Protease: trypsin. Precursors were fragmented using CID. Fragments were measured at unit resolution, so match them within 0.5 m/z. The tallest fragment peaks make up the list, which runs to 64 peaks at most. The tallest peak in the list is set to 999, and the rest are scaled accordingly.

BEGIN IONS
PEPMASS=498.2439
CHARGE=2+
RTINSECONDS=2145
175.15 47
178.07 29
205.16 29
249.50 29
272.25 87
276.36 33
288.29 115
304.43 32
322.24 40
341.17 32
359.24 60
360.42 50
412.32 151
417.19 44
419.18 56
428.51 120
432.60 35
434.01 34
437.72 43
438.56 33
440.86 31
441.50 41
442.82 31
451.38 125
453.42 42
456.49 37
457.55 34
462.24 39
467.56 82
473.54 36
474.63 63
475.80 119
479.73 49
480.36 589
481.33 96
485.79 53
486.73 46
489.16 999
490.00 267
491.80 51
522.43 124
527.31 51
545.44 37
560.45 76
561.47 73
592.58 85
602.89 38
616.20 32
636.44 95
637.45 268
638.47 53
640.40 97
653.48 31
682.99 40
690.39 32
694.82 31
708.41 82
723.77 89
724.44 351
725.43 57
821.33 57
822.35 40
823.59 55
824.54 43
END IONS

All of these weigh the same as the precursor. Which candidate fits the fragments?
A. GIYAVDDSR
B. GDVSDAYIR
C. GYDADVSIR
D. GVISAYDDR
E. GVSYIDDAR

Chosen: B (GDVSDAYIR). b and y ions matched: 3 for A, 14 for B, 6 for C, 3 for D and 3 for E.

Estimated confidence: near certain, 99%
Peaks accounted for: {"175.15": "y1", "288.29": "y2", "451.38": "y3", "522.43": "y4", "637.45": "y5", "724.44": "y6", "823.59": "y7", "412.32": "y7^2", "272.25": "b3", "359.24": "b4", "545.44": "b6", "708.41": "b7", "341.17": "b4-18", "527.31": "b6-18", "690.39": "b7-18", "489.16": "precursor-18^2", "638.47": "y5+i", "725.43": "y6+i"}